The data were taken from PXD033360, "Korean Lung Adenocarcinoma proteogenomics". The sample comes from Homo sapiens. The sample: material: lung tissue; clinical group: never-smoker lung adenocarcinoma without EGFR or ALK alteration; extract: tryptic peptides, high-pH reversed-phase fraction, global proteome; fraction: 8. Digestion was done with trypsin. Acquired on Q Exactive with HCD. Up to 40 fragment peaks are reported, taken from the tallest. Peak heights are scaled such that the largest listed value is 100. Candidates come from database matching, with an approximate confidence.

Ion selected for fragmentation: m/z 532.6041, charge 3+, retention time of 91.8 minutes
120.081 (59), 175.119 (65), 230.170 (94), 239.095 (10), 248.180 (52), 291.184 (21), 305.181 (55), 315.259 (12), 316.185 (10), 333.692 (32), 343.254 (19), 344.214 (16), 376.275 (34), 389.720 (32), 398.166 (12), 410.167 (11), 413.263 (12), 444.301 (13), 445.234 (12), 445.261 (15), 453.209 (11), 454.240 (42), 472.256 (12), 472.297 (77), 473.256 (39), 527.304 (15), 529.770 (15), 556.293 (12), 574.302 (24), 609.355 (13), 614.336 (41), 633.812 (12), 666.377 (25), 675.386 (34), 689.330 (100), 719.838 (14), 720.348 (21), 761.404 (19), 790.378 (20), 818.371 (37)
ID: [+229.1629]-GGETDEFSNVRR
Match confidence: near certain
Alternative assignments: none in contention
Formula: C63[13C]4H107N20[15N]O24
Calculated mass: 1594.7902 Da
Intensity explained: 57%
Protein: Acyl-CoA-binding domain-containing protein 5 (ACBD5, Q5T8D3)
Species: Homo sapiens
Order not shown by the fragments: G1-G2, S8-R11
Peak assignments: 175.119 (y1+), 316.185 (y5++), 389.720 (y6++), 454.240 (y7++), 344.214 (b2+), 473.256 (b3+), 574.302 (b4+), 689.330 (b5+), 818.371 (b6+), 413.263 (y3-NH3+), 527.304 (y4-NH3+), 614.336 (y5-NH3+), 761.404 (y6-NH3+), 445.234 (y7-H2O++), 556.293 (b4-H2O+), 445.261 (a3+), 790.378 (a6+), 120.081 (immonium F), 230.170 (intact tag)